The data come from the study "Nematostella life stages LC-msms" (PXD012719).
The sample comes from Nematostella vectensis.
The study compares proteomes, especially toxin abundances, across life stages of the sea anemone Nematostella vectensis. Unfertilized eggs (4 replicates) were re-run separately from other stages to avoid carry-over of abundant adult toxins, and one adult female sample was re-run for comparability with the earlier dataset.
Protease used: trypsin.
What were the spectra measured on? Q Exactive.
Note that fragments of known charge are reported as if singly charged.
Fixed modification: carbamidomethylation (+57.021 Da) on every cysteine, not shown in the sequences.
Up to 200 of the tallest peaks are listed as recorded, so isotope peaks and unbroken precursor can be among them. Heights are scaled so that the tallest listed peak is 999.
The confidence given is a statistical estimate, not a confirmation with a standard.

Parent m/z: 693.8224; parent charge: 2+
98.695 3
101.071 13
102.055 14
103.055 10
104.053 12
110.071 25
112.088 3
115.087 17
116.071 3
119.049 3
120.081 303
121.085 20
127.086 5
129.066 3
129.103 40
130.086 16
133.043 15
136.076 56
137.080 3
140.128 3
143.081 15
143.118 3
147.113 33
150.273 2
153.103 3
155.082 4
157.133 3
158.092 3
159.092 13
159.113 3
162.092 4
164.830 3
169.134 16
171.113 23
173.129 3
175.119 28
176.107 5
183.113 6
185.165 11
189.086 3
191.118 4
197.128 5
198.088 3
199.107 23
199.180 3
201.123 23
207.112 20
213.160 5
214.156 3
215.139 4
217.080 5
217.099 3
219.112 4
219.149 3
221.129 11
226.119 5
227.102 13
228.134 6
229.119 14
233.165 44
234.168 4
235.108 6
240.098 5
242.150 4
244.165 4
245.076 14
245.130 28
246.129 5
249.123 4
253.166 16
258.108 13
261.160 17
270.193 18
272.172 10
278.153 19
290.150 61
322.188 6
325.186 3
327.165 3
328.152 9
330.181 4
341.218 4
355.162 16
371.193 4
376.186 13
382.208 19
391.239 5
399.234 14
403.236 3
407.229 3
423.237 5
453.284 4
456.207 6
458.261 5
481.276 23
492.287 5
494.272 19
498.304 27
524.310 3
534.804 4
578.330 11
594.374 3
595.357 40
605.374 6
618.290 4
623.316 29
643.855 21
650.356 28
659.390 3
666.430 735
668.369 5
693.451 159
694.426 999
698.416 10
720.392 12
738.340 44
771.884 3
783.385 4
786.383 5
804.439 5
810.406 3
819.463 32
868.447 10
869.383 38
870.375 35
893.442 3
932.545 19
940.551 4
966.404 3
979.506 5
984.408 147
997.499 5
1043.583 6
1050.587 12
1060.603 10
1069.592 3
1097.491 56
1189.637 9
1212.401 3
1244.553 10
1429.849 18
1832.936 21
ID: AAFLDMDEATFR
Conf.: 0.99
Modifications: none; Formula: C61H91N15O20S; Theoretical neutral mass: 1385.6286 Da; Precursor mass error: +1.2 ppm; Intensity explained: 21%; Backbone bonds with an ion: 10 of 11; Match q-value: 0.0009; Observed mass: 1385.630 Da; Specificity: one end was not made by the enzyme
Matched peaks: 175.119 y_1 | 322.188 y_2 | 423.237 y_3 | 494.272 y_4 | 623.316 y_5 | 738.340 y_6 | 869.383 y_7 | 984.408 y_8 | 1097.491 y_9 | 1244.553 y_10 | 143.081 b_2 | 290.150 b_3 | 403.236 b_4 | 158.092 y_1-17 | 966.404 y_8-18 | 115.087 a_2 | 376.186 internal FLD | 102.055 immonium E | 104.053 immonium M | 112.088 immonium R-17 | 120.081 immonium F | 121.085 immonium F M+1